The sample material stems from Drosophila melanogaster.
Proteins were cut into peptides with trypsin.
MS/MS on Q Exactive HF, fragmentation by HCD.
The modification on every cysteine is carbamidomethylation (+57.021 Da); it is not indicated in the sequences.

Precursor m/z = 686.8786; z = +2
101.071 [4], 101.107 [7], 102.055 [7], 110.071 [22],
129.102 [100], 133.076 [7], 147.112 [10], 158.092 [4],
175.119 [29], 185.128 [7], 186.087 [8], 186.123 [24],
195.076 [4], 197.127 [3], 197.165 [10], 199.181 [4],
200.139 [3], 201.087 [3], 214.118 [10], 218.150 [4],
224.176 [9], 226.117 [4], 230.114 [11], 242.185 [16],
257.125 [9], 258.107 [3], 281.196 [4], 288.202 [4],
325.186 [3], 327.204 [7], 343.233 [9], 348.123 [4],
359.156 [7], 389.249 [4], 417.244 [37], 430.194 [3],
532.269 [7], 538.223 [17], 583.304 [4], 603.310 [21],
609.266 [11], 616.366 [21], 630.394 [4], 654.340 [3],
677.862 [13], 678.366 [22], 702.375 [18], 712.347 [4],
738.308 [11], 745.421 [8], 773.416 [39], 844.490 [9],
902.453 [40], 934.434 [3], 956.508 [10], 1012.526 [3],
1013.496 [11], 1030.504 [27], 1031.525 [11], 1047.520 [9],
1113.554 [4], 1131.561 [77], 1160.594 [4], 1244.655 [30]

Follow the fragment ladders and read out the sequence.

The neutral mass of the precursor (m/z 686.8786, 2+) is 1371.743 Da.

y series, read from the C-terminus, beginning at water plus a proton (19.018):
y1 175.119: +156.101 = R
y3 417.244: +242.125 = maybe E + L/I, or K + N; order not shown
y4 532.269: +115.025 = D
y5 603.310: +71.041 = A
y6 702.375: +99.065 = V
y7 773.416: +71.041 = A
y8 902.453: +129.037 = E
y9 1030.504: +128.051 = Q
y10 1131.561: +101.057 = T
y11 1244.655: +113.094 = L/I
Subtracting the last y ion from MH+: 128.09 = K

Beginning at a proton (1.007), read the b ions from the N-terminus:
b2 242.185: +241.178 = maybe K + L/I; order not shown
b3 343.233: +101.048 = T
b? 956.508: +613.275 = residues left unassigned
Final b -> MH+ less water: 398.23 = residues left unassigned

So far the sequence reads KLTQEAVAD<242.125>R, with masses in place of the unread parts. Any L could be I.

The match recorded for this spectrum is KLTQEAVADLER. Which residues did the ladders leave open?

242.125: LE, 242.127 by calculation
Calculated mass 1371.736 Da; observed 1371.743 Da.

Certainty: near certain
Marked peaks: 101.071 (Q immonium), 101.107 (a1), 102.055 (E immonium), 158.092 (y1-NH3), 175.119 (y1), 201.087 (int(EA)), 224.176 (b2-H2O), 230.114 (int(TQ)), 242.185 (b2), 258.107 (int(QE)), 343.233 (b3), 359.156 (int(TQE)), 417.244 (y3), 430.194 (int(TQEA)), 532.269 (y4), 583.304 (b5-NH3), 603.310 (y5), 654.340 (b6-NH3), 677.862 (p-H2O++), 678.366 (p-NH3++), 702.375 (y6), 773.416 (y7), 902.453 (y8), 956.508 (b9), 1013.496 (y9-NH3), 1030.504 (y9), 1113.554 (y10-H2O), 1131.561 (y10), 1244.655 (y11)